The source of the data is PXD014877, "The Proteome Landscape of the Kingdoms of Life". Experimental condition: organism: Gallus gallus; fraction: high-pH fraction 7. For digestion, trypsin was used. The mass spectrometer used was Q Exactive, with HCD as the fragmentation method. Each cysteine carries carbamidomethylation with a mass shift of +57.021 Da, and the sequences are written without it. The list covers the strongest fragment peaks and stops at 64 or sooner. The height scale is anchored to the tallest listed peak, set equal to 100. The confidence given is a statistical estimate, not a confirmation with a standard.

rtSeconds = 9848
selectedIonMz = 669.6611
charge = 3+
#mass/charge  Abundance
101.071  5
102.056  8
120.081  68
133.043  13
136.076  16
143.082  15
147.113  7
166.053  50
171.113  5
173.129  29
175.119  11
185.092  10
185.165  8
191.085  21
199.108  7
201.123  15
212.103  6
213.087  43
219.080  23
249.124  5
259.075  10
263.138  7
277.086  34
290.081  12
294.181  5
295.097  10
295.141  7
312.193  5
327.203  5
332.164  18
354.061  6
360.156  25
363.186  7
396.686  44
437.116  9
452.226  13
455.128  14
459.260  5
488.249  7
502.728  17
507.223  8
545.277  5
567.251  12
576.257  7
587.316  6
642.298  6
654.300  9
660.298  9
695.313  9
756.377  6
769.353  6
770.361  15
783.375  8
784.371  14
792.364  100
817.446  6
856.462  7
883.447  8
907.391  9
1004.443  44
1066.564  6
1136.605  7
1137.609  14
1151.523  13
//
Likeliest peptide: SMLVNPTLFPDPQDYNR
Estimated confidence: very high, 99%
Competing matches: none in contention
Molecular formula: C89H135N23O28S
Error: +2.3 ppm
Intensity explained: 58%
Backbone bonds with an ion: 11 of 16
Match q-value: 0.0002
From protein: Transmembrane protein 70, mitochondrial (TMEM70, Q5ZLJ4)
Taxon: Gallus gallus
Residues whose order the peaks leave open: S1-M2, V4-N5, P6-L8, Y15-N16
Interpreted peaks:
imm. Q	101.071
imm. F	120.081
imm. Y	136.076
internal-PT-CO	171.113
y1	175.119
internal-PD-CO	185.092
a2	191.085
internal-PT	199.108
internal-NP	212.103
internal-PD	213.087
b2	219.080
internal-PTL-H2O	294.181
internal-PTL	312.193
internal-LVN	327.203
b3	332.164
internal-FPD	360.156
y6 2+	396.686
y3	452.226
internal-PTLF	459.260
y8 2+	502.728
b5	545.277
y4	567.251
y9 2+	576.257
y5	695.313
y6	792.364
b8	856.462
y7	907.391
y8	1004.443
y9	1151.523